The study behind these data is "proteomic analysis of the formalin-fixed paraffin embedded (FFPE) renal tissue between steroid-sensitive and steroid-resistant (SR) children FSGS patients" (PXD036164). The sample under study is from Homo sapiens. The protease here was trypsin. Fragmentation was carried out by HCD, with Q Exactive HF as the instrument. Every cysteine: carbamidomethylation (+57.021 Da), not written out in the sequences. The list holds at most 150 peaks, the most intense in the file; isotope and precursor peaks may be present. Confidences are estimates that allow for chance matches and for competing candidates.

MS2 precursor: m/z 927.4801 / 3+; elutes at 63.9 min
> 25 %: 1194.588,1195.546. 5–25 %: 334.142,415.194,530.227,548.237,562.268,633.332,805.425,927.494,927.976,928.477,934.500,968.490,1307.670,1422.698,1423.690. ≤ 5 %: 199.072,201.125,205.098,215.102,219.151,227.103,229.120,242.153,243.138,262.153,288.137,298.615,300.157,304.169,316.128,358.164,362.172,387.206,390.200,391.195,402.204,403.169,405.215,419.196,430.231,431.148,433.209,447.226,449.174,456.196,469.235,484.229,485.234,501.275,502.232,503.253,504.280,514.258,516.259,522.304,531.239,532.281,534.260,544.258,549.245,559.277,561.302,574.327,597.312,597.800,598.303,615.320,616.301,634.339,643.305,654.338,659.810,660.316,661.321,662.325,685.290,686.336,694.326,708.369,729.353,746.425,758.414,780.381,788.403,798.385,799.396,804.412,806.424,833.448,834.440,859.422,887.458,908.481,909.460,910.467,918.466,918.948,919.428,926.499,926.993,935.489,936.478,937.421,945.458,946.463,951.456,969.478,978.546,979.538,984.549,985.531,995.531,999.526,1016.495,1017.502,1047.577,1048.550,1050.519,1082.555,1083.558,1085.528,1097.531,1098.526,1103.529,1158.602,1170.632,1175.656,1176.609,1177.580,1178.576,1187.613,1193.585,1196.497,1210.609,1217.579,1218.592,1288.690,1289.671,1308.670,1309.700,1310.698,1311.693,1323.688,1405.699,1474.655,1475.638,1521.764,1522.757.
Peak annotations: 633.332 -> y6; 746.425 -> y7; 833.448 -> y8; 934.500 -> y9; 1047.577 -> y10; 1175.656 -> y11; 918.466 -> y18(2+); 1048.550 -> y20(2+); 685.290 -> b6; 798.385 -> b7; 945.458 -> b8; 1016.495 -> b9; 1103.529 -> b10; 1217.579 -> b11; 659.810 -> b12(2+); 615.320 -> y6-18; 616.301 -> y6-17; 1158.602 -> y11-17; 909.460 -> y18-18(2+); 334.142 -> b6-18(2+); 780.381 -> b7-18; 1085.528 -> b10-18; 694.326 -> b13-18(2+); 1474.655 -> b14-18; 1475.638 -> b14-17; 1193.585 -> b23-18(2+); 634.339 -> y6+i; 660.316 -> b12(2+)+i; 946.463 -> b8+i; 1017.502 -> b9+i; 1218.592 -> b11+i
Suggested sequence: (fo)-FAAEHTIFASNTSSLQITSIANATTR - fair; or FAAEHT(fo)IFASNTSSLQITSIANATTR - speculative
From protein: Hydroxyacyl-coenzyme A dehydrogenase, mitochondrial (HADH, Q16836); Residues: 137-162